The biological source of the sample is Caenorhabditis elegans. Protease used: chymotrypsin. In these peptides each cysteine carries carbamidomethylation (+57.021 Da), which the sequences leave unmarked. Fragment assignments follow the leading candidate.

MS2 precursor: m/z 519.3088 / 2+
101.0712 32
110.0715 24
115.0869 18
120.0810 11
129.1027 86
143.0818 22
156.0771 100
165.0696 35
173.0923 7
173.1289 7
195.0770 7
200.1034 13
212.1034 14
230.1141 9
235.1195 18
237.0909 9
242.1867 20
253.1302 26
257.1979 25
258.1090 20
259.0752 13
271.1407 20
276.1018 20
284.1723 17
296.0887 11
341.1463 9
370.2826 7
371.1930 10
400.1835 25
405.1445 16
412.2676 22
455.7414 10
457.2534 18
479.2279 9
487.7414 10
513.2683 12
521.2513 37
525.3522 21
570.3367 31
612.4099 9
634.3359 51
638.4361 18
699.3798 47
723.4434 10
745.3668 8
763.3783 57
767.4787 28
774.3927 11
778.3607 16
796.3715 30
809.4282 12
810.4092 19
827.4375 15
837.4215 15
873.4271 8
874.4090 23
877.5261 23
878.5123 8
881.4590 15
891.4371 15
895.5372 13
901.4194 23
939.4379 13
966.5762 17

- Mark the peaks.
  [(156.08, "y1"), (284.17, "y2"), (412.27, "y3"), (525.35, "y4"), (638.44, "y5"), (767.48, "y6"), (895.54, "y7"), (966.58, "y8"), (143.08, "b2"), (271.14, "b3"), (400.18, "b4"), (513.27, "b5"), (877.53, "y7-H2O"), (878.51, "y7-NH3"), (253.13, "b3-H2O"), (115.09, "a2"), (370.28, "int IKK"), (371.19, "int QEI"), (101.07, "immonium Q"), (110.07, "immonium H")]

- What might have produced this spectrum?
  AAQEIIKKH
P(correct): 99%
Competing matches: none close

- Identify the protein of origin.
  Adenosine kinase (adk-1, Q93934), residues 323 to 331.

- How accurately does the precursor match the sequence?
  Referenced to the computed m/z of 519.3087, the error is +0.1 ppm.

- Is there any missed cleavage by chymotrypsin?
  Count: 0.